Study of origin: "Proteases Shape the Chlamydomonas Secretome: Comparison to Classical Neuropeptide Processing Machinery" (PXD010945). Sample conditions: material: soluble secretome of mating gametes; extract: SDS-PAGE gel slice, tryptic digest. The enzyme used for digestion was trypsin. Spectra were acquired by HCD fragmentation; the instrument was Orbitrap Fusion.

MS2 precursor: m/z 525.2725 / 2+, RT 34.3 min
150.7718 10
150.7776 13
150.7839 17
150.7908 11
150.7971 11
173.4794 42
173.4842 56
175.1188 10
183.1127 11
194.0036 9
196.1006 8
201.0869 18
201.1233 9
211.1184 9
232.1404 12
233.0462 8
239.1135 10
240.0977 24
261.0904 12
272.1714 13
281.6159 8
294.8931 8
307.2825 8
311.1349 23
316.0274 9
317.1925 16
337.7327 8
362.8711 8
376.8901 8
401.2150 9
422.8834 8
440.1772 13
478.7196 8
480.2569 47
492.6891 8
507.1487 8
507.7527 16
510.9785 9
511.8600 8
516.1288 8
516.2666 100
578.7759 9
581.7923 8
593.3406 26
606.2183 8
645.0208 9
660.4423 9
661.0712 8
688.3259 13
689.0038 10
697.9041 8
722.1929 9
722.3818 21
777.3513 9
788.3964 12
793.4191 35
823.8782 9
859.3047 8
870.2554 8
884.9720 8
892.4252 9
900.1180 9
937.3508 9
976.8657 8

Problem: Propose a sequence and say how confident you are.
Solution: QQAEIYAAR
Confidence in the match: 99%

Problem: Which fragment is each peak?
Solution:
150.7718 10 n/a
150.7776 13 n/a
150.7839 17 n/a
150.7908 11 n/a
150.7971 11 n/a
173.4794 42 n/a
173.4842 56 n/a
175.1188 10 y1
183.1127 11 n/a
194.0036 9 n/a
196.1006 8 n/a
201.0869 18 n/a
201.1233 9 n/a
211.1184 9 n/a
232.1404 12 n/a
233.0462 8 n/a
239.1135 10 b2-H2O
240.0977 24 b2-NH3
261.0904 12 n/a
272.1714 13 n/a
281.6159 8 n/a
294.8931 8 n/a
307.2825 8 n/a
311.1349 23 b3-NH3
316.0274 9 n/a
317.1925 16 y3
337.7327 8 n/a
362.8711 8 n/a
376.8901 8 n/a
401.2150 9 n/a
422.8834 8 n/a
440.1772 13 b4-NH3
478.7196 8 n/a
480.2569 47 y4
492.6891 8 n/a
507.1487 8 n/a
507.7527 16 n/a
510.9785 9 n/a
511.8600 8 n/a
516.1288 8 n/a
516.2666 100 p-H2O++
578.7759 9 n/a
581.7923 8 n/a
593.3406 26 y5
606.2183 8 n/a
645.0208 9 n/a
660.4423 9 n/a
661.0712 8 n/a
688.3259 13 n/a
689.0038 10 n/a
697.9041 8 n/a
722.1929 9 n/a
722.3818 21 y6
777.3513 9 n/a
788.3964 12 n/a
793.4191 35 y7
823.8782 9 n/a
859.3047 8 n/a
870.2554 8 n/a
884.9720 8 n/a
892.4252 9 n/a
900.1180 9 n/a
937.3508 9 n/a
976.8657 8 n/a

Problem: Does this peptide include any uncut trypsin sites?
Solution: None were missed.

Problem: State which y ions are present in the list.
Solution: y1, y3, y4, y5, y6 and y7.